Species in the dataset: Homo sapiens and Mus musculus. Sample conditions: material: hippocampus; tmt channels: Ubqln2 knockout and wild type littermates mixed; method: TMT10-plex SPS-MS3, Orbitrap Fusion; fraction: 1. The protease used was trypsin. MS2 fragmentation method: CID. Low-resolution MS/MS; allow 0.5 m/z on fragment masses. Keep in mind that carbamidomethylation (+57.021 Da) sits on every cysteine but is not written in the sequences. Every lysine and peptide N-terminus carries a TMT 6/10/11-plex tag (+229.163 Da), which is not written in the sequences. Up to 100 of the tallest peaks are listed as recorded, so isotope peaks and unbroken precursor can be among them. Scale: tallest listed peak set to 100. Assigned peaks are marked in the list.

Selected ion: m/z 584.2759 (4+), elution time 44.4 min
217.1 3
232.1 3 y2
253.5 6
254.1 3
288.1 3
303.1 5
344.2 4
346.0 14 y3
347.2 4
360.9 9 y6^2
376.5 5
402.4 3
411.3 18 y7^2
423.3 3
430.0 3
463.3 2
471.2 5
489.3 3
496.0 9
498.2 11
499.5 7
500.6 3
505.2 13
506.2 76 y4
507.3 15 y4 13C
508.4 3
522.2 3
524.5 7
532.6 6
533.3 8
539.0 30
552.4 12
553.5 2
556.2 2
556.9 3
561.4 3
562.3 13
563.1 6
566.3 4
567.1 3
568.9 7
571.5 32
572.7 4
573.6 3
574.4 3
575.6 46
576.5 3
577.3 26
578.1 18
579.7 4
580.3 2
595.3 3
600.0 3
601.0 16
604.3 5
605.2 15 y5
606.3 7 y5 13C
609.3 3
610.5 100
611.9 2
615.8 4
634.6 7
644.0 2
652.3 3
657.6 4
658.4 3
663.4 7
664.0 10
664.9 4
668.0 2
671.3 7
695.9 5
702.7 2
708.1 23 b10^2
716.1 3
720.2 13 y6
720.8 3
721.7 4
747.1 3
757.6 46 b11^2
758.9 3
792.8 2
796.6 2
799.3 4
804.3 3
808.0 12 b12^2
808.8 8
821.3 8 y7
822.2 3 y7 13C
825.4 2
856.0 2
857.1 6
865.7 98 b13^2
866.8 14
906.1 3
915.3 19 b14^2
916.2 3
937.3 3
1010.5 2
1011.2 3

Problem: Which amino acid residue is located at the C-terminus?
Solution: Arginine (R)

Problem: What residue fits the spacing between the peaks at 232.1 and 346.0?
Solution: Peak-to-peak difference 113.9; matches asparagine (N), residue mass 114.0.

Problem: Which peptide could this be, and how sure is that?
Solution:
1. TNSPAWHDEFVTDVCNGR [firm]

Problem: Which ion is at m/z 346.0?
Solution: Peak at m/z 346.0, assigned y3: the last 3 residues (NGR), charge 1+.

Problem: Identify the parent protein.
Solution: Protein kinase C epsilon type (PRKCE, Q02156, Homo sapiens), residues 60 to 77; the same sequence is also encoded elsewhere (other genes: 1).